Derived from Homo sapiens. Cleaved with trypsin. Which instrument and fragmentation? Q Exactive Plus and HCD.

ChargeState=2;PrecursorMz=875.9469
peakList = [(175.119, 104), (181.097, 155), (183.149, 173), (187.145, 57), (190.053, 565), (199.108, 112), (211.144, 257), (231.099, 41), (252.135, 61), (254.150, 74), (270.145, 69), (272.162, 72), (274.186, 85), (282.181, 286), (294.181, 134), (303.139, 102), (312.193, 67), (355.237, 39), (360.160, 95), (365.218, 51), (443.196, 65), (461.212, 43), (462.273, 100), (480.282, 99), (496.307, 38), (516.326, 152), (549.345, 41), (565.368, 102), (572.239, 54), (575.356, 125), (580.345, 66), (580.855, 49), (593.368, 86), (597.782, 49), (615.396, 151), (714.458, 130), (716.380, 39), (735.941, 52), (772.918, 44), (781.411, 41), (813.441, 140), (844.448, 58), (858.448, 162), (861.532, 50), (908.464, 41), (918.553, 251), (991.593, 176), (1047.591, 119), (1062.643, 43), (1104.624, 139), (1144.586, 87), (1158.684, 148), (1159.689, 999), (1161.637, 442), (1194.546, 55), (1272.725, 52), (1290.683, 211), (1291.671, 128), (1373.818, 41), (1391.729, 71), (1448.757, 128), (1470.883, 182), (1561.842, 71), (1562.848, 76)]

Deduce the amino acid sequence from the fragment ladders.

The precursor m/z of 875.9469 at charge 2+ translates to a neutral mass of 1749.879 Da.

y ladder, read from the C-terminal end, beginning with water plus a proton (19.018):
y1 175.119: +156.101 = R
y2 274.186: +99.067 = V
y? 516.326: +242.140 = maybe E + L/I, or K + N; order not shown
y? 615.396: +99.070 = V
y? 714.458: +99.062 = V
y? 861.532: +147.074 = F
y? 918.553: +57.021 = G
y? 1047.591: +129.038 = E
y? 1104.624: +57.033 = G
y? 1161.637: +57.013 = G
y? 1290.683: +129.046 = E
y? 1391.729: +101.046 = T
y? 1448.757: +57.028 = G
y? 1561.842: +113.085 = L/I
The whole peptide (MH+) lies 189.04 above the last y ion, matching M(+15.99) with the terminal +42.01

Beginning at a proton (1.007), read the b ions from the N-terminus:
b1 190.053: +189.046 = M(+15.99) with the terminal +42.01
b2 303.139: +113.086 = L/I
b3 360.160: +57.021 = G
b4 461.212: +101.052 = T

So far the sequence reads (+42.01)-M(+15.99)LGTEGGEGFVV[242.140 Da]VR, with masses in place of the unread parts. L stands for leucine or isoleucine, which have the same mass.

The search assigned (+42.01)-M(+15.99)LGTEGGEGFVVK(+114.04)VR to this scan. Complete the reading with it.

K(+114.04) weighs 242.138, for the gap of 242.140.
The peptide's calculated mass is 1749.872 Da.

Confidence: confident
Assigned peaks:
175.119	y1
190.053	b1
254.150	int(LGT-H2O)
272.162	int(LGT)
274.186	y2
303.139	b2
360.160	b3
443.196	b4-H2O
461.212	b4
516.326	y3
572.239	b5-H2O
615.396	y4
714.458	y5
772.918	y14-NH3++
781.411	y14++
861.532	y6
918.553	y7
1047.591	y8
1104.624	y9
1161.637	y10
1290.683	y11
1391.729	y12
1448.757	y13
1561.842	y14
1562.848	y14 13C